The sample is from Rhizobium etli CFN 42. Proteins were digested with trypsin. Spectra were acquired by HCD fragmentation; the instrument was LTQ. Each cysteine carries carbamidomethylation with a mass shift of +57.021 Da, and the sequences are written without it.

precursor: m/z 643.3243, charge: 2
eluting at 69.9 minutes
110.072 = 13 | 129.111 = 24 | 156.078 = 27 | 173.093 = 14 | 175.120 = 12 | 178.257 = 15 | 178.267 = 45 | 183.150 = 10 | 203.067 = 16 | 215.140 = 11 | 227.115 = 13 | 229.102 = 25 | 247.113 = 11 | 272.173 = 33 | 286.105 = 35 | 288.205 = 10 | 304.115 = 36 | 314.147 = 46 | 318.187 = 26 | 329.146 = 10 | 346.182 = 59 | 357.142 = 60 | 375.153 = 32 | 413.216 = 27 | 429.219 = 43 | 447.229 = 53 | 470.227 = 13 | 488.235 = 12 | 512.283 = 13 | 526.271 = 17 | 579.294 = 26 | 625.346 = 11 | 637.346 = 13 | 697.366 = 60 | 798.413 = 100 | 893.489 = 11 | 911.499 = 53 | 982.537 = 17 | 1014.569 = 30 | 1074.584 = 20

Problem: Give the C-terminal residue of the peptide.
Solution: Residue: histidine (H).

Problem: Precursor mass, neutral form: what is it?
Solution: 1284.634 Da = 2 × (m/z − 1.00728).

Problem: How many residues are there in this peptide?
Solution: 13 residues in total.

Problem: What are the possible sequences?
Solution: SDTALTGQVVSAH (confident)

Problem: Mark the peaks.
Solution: 110.072 (Imm-H), 156.078 (y1), 173.093 (internal TA), 203.067 (b2), 215.140 (internal LT), 227.115 (y2), 286.105 (b3-H2O), 304.115 (b3), 314.147 (y3), 357.142 (b4-H2O), 375.153 (b4), 413.216 (y4), 470.227 (b5-H2O), 488.235 (b5), 512.283 (y5), 697.366 (y7), 798.413 (y8), 893.489 (y9-H2O), 911.499 (y9), 982.537 (y10)

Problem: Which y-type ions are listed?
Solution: y1, y2, y3, y4, y5, y7, y8, y9 and y10.

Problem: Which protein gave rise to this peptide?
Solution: Probable ABC transporter, ATP-binding protein (RHE_CH02893, Q2K675), residues 291 to 303.

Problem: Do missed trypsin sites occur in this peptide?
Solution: No site was missed.